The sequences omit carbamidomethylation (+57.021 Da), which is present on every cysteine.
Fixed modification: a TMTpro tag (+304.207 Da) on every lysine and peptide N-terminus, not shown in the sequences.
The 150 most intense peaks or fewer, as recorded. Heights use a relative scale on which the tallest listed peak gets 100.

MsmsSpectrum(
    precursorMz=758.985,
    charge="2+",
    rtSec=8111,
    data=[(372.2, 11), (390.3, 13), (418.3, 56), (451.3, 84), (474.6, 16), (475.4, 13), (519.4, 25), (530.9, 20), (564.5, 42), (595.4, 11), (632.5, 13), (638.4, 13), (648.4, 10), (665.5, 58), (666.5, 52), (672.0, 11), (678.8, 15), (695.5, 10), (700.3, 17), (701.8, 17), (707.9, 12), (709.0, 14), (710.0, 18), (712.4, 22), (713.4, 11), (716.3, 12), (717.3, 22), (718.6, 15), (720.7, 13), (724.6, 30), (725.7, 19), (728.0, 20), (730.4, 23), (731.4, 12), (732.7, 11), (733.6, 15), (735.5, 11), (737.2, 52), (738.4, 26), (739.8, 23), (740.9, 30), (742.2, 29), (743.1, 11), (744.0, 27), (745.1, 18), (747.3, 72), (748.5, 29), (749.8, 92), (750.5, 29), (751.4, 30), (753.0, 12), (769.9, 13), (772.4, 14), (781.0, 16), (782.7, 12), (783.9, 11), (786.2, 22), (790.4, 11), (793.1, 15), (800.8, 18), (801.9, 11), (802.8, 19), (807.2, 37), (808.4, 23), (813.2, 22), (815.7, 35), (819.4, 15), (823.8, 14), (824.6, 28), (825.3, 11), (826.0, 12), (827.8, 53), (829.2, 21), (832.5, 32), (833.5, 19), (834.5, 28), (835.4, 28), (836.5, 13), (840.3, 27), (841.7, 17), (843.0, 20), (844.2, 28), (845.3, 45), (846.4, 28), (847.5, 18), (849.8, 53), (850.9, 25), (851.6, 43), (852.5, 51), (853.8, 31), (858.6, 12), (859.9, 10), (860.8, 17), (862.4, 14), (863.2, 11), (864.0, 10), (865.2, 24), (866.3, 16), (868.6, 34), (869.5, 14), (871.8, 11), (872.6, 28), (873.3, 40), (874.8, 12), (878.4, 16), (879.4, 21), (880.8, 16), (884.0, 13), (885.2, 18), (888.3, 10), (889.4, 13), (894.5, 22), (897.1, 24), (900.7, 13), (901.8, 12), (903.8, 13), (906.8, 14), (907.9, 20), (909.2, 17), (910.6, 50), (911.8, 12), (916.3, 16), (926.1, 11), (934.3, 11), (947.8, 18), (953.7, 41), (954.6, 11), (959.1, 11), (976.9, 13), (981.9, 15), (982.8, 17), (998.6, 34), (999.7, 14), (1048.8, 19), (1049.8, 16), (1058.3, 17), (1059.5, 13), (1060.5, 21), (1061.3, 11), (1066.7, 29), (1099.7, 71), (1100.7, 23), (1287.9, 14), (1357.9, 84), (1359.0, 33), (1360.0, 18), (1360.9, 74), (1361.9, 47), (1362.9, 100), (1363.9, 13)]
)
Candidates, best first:
* LTFSVTLK 95%
Chemical formula: C59[13C]14H123N11[15N]4O18
Protein: Integrin alpha-2 (ITGA2, P17301)
Residues: 823-830
Organism: Homo sapiens
Annotation: 390.3 (a1), 418.3 (b1), 451.3 (y1), 519.4 (b2), 564.5 (y2), 638.4 (a3), 665.5 (y3), 735.5 (b4-H2O), 749.8 (parent-H2O++), 851.6 (y5), 852.5 (b5), 953.7 (b6), 954.6 (b6 M+1), 998.6 (y6), 999.7 (y6 M+1), 1066.7 (b7), 1099.7 (y7), 1100.7 (y7 M+1)

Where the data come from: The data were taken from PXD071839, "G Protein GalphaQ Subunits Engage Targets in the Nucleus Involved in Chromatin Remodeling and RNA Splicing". In terms of species, the sample is from Homo sapiens. Sample conditions: strain: HEK293A; material: cells; extract: streptavidin pulldown of biotinylated proteins; multiplexed conditions: Galphaq(Q209L)-TurboID, Galphaq(wild type)-TurboID, TurboID-CaaX control. Proteins were digested with trypsin. Spectra from Orbitrap Fusion, fragmentation method CID. Fragments were measured at unit resolution, so match them within 0.5 m/z.